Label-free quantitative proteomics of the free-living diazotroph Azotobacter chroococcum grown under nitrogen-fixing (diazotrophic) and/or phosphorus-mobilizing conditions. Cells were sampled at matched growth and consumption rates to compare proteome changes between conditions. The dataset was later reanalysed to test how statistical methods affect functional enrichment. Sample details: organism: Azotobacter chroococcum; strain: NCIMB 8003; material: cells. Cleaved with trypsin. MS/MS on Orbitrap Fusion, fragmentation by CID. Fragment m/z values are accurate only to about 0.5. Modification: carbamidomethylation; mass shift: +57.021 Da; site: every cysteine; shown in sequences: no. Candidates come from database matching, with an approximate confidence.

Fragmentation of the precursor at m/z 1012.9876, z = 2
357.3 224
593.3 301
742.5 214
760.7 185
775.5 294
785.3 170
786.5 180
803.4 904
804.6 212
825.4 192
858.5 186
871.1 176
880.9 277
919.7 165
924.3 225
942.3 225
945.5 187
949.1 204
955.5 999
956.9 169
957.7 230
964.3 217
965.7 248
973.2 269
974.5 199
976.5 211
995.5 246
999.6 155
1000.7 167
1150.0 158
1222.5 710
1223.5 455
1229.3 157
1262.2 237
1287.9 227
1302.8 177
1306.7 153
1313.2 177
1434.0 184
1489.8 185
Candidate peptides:
1. DGRFTLLPVCCLGNCDK (confidence 90%)
Modifications: only the fixed ones | Formula: C84H137N25O27S3 | Monoisotopic mass: 2023.9278 Da | Error: +16.2 ppm | Cleavages seen: 5 of 16 | Measured neutral mass: 2023.961 Da | Residues whose order the peaks leave open: G2-L7, P8-V9, C10-L12, N14-K17
Labelled peaks: {"593.3": "y5", "1222.5": "y10", "955.5": "y16++", "803.4": "b7", "999.6": "b9", "1489.8": "b13", "785.3": "b7-H2O", "786.5": "b7-NH3", "775.5": "a7 or y13++", "804.6": "b7 isotope", "1223.5": "y10 isotope"}